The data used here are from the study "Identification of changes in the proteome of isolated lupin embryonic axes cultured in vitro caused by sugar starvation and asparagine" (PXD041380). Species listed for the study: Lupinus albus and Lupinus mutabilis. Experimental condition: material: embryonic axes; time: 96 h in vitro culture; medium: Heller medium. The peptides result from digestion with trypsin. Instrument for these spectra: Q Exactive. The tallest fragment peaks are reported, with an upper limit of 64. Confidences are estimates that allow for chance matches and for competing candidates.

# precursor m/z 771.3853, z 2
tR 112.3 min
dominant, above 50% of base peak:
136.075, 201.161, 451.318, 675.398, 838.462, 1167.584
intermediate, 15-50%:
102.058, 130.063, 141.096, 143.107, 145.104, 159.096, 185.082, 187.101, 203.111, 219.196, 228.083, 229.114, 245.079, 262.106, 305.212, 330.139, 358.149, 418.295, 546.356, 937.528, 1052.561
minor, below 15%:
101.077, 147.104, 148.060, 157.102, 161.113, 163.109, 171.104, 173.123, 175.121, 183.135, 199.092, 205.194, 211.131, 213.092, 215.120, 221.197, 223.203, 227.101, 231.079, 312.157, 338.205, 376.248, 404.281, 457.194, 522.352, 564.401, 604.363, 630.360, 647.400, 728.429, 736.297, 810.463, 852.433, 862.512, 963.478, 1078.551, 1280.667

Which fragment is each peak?
b7 1167.584
b3 675.398
imm(Y) 136.075
b4 838.462
b1 418.295
y2-NH3 245.079
y2 262.106
b2 546.356
tag ion 305.212
b5 937.528
b6 1052.561
b8 1280.667
y1 148.060
a3 647.400
a4 810.463

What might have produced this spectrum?
(itraq8)-LQEYVDDINE
Estimated probability: 0.99

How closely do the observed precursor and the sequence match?
The error is -0.2 ppm, given a calculated m/z of 771.3855.

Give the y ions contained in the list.
y1 and y2.